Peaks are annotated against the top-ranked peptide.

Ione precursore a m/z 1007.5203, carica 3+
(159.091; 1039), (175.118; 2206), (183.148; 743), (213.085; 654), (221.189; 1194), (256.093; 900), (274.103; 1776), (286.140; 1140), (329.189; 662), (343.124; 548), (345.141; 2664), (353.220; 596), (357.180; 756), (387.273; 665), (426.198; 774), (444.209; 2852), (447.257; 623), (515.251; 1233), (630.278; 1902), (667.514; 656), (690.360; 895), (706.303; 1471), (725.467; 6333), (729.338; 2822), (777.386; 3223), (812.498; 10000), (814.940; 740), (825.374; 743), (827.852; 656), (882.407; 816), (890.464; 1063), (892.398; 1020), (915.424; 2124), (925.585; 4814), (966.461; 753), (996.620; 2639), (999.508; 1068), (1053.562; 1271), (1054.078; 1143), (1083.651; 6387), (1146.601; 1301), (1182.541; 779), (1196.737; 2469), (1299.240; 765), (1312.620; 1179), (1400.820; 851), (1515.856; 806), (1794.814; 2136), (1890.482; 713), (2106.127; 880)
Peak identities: 175.12 is y1 | 387.27 is y3 | 725.47 is y6 | 812.50 is y7 | 925.59 is y8 | 996.62 is y9 | 1083.65 is y10 | 1196.74 is y11 | 1400.82 is y13 | 1515.86 is y14 | 2106.13 is y20 | 1053.56 is y20 2+ | 1146.60 is y21 2+ | 274.10 is b3 | 345.14 is b4 | 444.21 is b5 | 515.25 is b6 | 630.28 is b7 | 729.34 is b8 | 915.42 is b9 | 256.09 is b3-H2O | 426.20 is b5-H2O | 1182.54 is b12-H2O | 286.14 is VAD internal | 357.18 is AVAD internal | 159.09 is imm. W
Proposed sequence: DSAAVADVWPSTSAFDGFLSALSPLQLVR (prob. 99%)
PTMs: none; Chemical formula: C137H210N34O43; Error: +3.3 ppm; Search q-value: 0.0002

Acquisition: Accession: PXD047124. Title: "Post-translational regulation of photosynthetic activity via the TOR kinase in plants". The sample was obtained from Nicotiana benthamiana. Sample conditions: material: leaf; treatment: biotin labelling; time: 2 h; extract: streptavidin enrichment of biotinylated proteins. Digestion enzyme: trypsin. Instrument and fragmentation method: Q Exactive, HCD.